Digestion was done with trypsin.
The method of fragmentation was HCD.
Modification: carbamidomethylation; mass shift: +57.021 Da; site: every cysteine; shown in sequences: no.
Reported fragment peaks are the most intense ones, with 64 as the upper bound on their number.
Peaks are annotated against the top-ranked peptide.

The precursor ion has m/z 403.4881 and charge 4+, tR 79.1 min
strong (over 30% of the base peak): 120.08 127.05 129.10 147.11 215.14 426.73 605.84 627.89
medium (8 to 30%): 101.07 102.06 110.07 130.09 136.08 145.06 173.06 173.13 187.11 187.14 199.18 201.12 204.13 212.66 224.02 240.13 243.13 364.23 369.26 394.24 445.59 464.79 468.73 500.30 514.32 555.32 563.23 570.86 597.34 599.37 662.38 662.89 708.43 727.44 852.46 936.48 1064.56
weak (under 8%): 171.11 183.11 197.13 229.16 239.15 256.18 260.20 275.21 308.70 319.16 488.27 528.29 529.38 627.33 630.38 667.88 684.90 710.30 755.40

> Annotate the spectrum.
y1 +K = 147.11; y2 +L = 260.20; y4 +LR = 529.38; y7^2 +REN = 464.79; y8^2 +V = 514.32; y9^2 +L = 570.86; y10^2 +G = 599.37; y11^2 +G = 627.89; y12^2 +N = 684.90; b2 +LE = 243.13; y1-18 = 129.10; y1-17 = 130.09; b10-18 = 1064.56; a2 = 215.14; int(LVR) = 369.26; Imm-E = 102.06

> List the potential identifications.
LENGGLVRENLRLK
Estimated probability: 99%

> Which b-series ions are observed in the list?
b2.

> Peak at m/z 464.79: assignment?
Peak m/z 464.79 -> y7^2: the last 7 residues (RENLRLK), charge 2+.

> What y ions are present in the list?
y1, y2, y4, y7, y8, y9, y10, y11 and y12.

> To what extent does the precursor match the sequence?
By calculation the m/z is 403.4889, which means an error of -1.9 ppm.